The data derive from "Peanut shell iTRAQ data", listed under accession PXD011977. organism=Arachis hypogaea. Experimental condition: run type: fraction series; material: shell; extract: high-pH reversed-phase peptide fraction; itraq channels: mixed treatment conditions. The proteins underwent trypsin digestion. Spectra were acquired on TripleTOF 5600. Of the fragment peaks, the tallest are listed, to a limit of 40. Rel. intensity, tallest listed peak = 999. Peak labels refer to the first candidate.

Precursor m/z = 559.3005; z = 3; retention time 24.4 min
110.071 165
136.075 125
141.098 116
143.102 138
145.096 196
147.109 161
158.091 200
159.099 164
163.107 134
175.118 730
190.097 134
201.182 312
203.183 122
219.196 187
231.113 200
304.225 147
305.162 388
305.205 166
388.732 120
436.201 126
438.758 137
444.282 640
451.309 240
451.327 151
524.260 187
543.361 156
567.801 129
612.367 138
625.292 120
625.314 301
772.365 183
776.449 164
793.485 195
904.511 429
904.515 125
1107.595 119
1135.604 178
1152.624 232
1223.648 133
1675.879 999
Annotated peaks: 158.091: y1-NH3; 175.118: y1; 305.162: y2-NH3; 388.732: b4^2; 436.201: y3-NH3; 524.260: y4; 543.361: b2-NH3; 625.314: y5; 776.449: b4; 904.515: b5; 1135.604: b7-NH3; 1152.624: b7; 1223.648: b8; 1675.879: precursor
Call: [iTRAQ8plex]-RVSEQFTAMFR (0.99)
Calculated mass: 1674.8819 Da; Precursor error: -1.3 ppm; Intensity explained: 45%; Backbone bonds with an ion: 6 of 10; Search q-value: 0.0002; Stretches of unproven order: R1-E4, M9-F10